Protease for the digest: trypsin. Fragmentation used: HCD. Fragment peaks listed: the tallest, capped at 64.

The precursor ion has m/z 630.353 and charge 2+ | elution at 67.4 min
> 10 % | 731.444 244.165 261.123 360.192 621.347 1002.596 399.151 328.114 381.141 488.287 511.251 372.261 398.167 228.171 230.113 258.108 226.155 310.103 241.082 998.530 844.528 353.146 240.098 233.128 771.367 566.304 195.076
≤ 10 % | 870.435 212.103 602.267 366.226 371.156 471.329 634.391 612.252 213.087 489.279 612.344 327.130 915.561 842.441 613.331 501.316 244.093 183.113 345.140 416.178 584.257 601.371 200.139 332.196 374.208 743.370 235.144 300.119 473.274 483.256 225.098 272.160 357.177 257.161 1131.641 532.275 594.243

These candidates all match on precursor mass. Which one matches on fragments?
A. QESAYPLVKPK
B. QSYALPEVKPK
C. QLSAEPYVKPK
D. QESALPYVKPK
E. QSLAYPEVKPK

The peptide is QESALPYVKPK (D). How many b and y ions match? 10 for A, 4 for B, 7 for C, 13 for D and 4 for E.

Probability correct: 99%
Explained peaks: 244.17 y2, 372.26 y3, 471.33 y4, 634.39 y5, 731.44 y6, 366.23 y6++, 844.53 y7, 915.56 y8, 1002.60 y9, 1131.64 y10, 258.11 b2, 345.14 b3, 416.18 b4, 226.16 y2-H2O, 240.10 b2-H2O, 241.08 b2-NH3, 327.13 b3-H2O, 328.11 b3-NH3, 398.17 b4-H2O, 399.15 b4-NH3, 511.25 b5-H2O, 771.37 b7-H2O, 870.44 b8-H2O, 998.53 b9-H2O, 230.11 a2, 621.35 p-H2O++, 228.17 int. VK, 233.13 int. PY-CO, 261.12 int. PY, 272.16 int. SAL, 360.19 int. PYV, 374.21 int. LPY, 473.27 int. LPYV, 488.29 int. PYVK